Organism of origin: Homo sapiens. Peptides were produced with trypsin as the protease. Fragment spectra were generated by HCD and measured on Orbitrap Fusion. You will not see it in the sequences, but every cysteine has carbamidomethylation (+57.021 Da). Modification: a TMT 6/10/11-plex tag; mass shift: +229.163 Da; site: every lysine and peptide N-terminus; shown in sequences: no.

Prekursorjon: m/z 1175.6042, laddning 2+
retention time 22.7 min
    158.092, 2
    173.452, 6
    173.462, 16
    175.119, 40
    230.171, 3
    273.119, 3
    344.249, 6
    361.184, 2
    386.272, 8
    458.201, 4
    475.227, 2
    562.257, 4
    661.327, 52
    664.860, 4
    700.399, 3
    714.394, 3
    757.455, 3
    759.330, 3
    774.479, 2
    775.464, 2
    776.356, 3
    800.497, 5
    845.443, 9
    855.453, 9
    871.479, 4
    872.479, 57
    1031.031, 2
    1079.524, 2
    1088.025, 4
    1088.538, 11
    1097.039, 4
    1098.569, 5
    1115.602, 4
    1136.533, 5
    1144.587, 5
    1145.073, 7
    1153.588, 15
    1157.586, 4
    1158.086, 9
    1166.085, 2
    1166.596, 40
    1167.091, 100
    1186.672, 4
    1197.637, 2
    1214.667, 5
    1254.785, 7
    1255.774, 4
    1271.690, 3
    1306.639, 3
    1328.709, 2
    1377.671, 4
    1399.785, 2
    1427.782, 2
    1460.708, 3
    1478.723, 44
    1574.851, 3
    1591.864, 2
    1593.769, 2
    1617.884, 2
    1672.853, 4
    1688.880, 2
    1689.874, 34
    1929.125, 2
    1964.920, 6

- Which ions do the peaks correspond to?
  175.119 y1 +R
361.184 y3 +AD
475.227 y4 +N
562.257 y5 +S
661.327 y6 +V
776.356 y7 +D
1136.533 y11
1306.639 y13 +AV
1377.671 y14 +A
1478.723 y15 +T
1964.920 y21
386.272 b1 +R
757.455 b6
872.479 b7 +D
1115.602 b10 +TAA
1214.667 b11 +V
1271.690 b12 +G
1328.709 b13 +G
664.860 b13++
1427.782 b14 +V
714.394 b14++
1574.851 b15 +F
1689.874 b16 +D
845.443 b16++
1031.031 b20++
1088.538 b21++ +D
158.092 y1-NH3
273.119 y2-NH3
458.201 y4-NH3
759.330 y7-NH3
1460.708 y15-H2O
855.453 b7-NH3
1098.569 b10-NH3
1197.637 b11-NH3
1672.853 b16-NH3
1186.672 a11
1399.785 a14
1166.596 precursor-H2O++
1167.091 precursor-NH3++
230.171 cleaved tag

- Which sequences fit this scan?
  * RGTGGVDTAAVGGVFDVSNADR - secure

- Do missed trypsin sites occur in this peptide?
  1, on the C-terminal side of R1.

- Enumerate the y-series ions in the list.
  y1, y3, y4, y5, y6, y7, y11, y13, y14, y15 and y21.

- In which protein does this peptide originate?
  Creatine kinase B-type (CKB, P12277), residues 320 to 341.

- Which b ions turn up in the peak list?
  b1, b6, b7, b10, b11, b12, b13, b14, b15, b16, b20 and b21.